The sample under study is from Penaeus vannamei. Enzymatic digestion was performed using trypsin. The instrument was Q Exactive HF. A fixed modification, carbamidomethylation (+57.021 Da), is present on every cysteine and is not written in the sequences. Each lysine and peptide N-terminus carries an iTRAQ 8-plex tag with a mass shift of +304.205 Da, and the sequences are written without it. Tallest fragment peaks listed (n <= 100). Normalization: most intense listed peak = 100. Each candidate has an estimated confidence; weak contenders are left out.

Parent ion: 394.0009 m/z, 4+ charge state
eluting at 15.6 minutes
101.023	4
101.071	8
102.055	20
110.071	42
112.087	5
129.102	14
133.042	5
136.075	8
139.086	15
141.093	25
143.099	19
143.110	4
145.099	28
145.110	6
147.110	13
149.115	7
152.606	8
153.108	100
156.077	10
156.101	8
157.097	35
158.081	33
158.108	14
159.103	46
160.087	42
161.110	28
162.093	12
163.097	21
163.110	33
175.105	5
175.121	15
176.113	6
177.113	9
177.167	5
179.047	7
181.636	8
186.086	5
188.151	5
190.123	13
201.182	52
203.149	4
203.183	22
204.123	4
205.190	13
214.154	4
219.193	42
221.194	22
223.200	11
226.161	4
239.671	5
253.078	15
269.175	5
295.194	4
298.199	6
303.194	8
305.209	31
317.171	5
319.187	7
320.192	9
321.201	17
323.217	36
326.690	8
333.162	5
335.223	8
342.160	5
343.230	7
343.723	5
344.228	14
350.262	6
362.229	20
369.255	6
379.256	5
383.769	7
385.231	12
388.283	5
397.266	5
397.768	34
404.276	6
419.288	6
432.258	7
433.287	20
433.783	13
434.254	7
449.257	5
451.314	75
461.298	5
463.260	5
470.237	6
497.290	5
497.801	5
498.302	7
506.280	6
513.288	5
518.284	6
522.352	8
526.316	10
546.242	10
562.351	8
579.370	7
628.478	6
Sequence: GKAEGAK (prob. 90%)
Formula: C48[13C]21H121N18[15N]3O19
Monoisotopic mass: 1571.9763 Da
Mass error: -1.2 ppm
Intensity explained: 17%
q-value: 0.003
Protein: Retinal dehydrogenase 1 (C7M84_018792, A0A423SGM7)
Residues: 395-401
Species: Penaeus vannamei
Observed mass: 1571.974 Da
Ion assignments:
  102.06 Imm-E
  226.16 y1^2
  305.21 whole tag
  362.23 b1
  397.77 b2^2
  433.29 b3^2
  451.31 y1
  497.80 b4^2
  522.35 y2
  526.32 b5^2
  562.35 y3-NH3
  579.37 y3